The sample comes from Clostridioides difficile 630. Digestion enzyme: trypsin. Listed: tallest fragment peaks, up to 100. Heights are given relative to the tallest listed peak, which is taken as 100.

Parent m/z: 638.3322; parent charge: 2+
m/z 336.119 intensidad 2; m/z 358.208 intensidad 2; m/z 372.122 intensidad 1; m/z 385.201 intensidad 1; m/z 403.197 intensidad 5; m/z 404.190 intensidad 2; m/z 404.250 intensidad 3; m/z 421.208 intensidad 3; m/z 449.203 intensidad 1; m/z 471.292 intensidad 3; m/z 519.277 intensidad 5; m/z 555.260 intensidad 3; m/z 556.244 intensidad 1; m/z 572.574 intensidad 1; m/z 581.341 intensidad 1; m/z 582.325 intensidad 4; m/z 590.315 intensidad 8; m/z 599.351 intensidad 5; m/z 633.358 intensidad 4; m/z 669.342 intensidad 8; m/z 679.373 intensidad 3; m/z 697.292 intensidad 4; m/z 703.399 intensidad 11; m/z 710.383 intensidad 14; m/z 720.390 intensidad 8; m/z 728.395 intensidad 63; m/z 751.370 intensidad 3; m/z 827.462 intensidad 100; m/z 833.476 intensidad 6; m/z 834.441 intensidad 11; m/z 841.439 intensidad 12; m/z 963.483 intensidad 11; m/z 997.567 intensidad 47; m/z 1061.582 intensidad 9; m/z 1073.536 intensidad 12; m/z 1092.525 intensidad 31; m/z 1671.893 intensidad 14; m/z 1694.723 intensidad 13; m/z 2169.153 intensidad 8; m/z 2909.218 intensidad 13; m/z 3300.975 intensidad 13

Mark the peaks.
336.119 b3
358.208 y4
421.208 a4
449.203 b4
471.292 y5
582.325 y6-NH3
599.351 y6
710.383 y7-H2O
728.395 y7
827.462 y8
997.567 y10

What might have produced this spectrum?
YDGLVEQLGGPK (0.99)

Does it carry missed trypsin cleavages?
It has none.

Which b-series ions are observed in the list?
b3 and b4.

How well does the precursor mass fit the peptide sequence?
Error in ppm: -0.6 (calculated m/z 638.3326).